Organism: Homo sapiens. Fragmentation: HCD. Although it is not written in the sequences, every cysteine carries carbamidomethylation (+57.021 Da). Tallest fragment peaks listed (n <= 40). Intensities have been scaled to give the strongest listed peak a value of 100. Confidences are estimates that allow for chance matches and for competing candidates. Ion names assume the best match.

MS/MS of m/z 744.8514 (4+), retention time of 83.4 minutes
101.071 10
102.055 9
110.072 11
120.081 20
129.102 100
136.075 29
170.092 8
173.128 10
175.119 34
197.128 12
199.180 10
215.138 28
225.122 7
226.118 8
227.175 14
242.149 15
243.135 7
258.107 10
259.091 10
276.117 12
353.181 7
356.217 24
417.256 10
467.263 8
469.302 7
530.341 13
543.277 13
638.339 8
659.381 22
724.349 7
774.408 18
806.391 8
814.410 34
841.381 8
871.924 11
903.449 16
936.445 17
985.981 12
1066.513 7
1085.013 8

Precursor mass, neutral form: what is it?
2975.376 Da, from (m/z − 1.00728) × 4.

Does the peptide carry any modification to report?
Yes. To report: oxidation on M8.

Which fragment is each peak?
| m/z | ion |
|---|---|
| 175.119 | y1 |
| 417.256 | y3 |
| 530.341 | y4 |
| 659.381 | y5 |
| 774.408 | y6 |
| 903.449 | y7 |
| 1066.513 | y8 |
| 814.410 | y12^2+ |
| 543.277 | y12^3+ |
| 871.924 | y13^2+ |
| 936.445 | y14^2+ |
| 985.981 | y15^2+ |
| 243.135 | b2 |
| 225.122 | b2-18 |
| 467.263 | b4-18 |
| 841.381 | b7-18 |
| 102.055 | a1 |
| 215.138 | a2 |
| 101.071 | imm. Q |
| 136.075 | imm. Y |

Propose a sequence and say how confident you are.
ELKNMQDM(ox)VEDYRNKYEDEINKR (probable); alternatively ELKNM(ox)QDMVEDYRNKYEDEINKR (unlikely)
Positional isomers that this scan does not fully resolve.

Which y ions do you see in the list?
y1, y3, y4, y5, y6, y7, y8, y12, y13, y14 and y15.